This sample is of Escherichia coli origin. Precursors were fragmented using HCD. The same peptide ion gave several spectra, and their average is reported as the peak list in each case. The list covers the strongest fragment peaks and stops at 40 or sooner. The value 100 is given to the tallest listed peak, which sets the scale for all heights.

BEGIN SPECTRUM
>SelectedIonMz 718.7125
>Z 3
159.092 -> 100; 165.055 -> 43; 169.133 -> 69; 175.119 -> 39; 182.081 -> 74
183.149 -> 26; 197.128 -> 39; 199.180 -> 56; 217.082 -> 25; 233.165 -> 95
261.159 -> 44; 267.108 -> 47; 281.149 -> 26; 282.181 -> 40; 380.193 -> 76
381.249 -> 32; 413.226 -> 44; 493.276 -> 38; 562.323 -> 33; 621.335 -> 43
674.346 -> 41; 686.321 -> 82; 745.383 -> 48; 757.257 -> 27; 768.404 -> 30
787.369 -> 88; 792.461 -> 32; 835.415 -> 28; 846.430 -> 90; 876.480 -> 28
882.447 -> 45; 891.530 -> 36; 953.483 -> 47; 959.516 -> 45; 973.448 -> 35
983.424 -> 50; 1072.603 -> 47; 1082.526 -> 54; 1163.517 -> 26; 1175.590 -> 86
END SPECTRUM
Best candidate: EHLIQFGGAEPVEGKPIAVY (0.95)
Mods: none
Elemental formula: C100H152N24O29
Explained intensity: 34%
Source protein: Glucokinase (glk, P0A6V8)
Position in protein: 114-133
Species: Escherichia coli
Explained peaks: y1 +Y 182.081 | y2 +V 281.149 | y5 +PIA 562.323 | y8 +EGK 876.480 | y10 +PV 1072.603 | b2 +EH 267.108 | b3 +L 380.193 | b4 +I 493.276 | b5 +Q 621.335 | b6 +F 768.404 | b8 +GG 882.447 | b9 +A 953.483 | b10 +E 1082.526 | internal PIA 282.181 | internal PIAV 381.249